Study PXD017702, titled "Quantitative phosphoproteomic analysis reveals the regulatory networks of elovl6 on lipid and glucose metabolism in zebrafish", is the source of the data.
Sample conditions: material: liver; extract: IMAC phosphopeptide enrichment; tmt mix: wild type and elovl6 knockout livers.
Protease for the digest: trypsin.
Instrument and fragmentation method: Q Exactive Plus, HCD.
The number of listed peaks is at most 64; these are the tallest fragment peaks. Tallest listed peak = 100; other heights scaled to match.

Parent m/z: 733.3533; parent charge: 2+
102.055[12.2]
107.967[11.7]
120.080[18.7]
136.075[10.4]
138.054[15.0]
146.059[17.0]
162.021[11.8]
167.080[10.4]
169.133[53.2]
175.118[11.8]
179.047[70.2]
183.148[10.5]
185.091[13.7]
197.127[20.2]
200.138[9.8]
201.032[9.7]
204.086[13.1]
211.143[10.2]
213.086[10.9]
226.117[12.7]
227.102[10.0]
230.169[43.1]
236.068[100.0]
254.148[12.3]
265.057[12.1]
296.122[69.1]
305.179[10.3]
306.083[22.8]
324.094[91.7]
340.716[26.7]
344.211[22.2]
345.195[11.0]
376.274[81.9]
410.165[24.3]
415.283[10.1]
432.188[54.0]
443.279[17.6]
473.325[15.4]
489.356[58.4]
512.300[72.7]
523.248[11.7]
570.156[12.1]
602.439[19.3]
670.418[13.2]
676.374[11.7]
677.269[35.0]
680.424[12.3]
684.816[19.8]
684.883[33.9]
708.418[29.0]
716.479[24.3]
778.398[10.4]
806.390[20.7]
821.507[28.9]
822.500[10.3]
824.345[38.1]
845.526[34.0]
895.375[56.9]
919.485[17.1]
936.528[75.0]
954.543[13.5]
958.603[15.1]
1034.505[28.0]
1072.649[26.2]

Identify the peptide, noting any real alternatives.
[+229.1629]-NVS[+79.9663]PVLDPVGC[+57.0215]
Confidence in the match: very high
Competing matches: none

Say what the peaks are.
y_1 at 179.047, cleaved tag at 230.169, y_2 at 236.068, PVG internal at 254.148, b_1 at 344.211, a_2 at 415.283, y_4 at 432.188, b_2 at 443.279, b_3-H3PO4 at 512.300, b_5-H3PO4 at 708.418, a_5 at 778.398, b_5 at 806.390, b_6-H3PO4 at 821.507, b_6 at 919.485, b_7-H3PO4 at 936.528, b_7 at 1034.505

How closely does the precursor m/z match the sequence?
Theoretical m/z = 733.3516, thus error = +2.3 ppm.

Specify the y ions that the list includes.
y1, y2 and y4.

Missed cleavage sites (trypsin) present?
Count: 0.

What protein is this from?
Ribosomal protein S6 kinase (rps6ka3a, A0A0R4ID09), residues 706 to 716.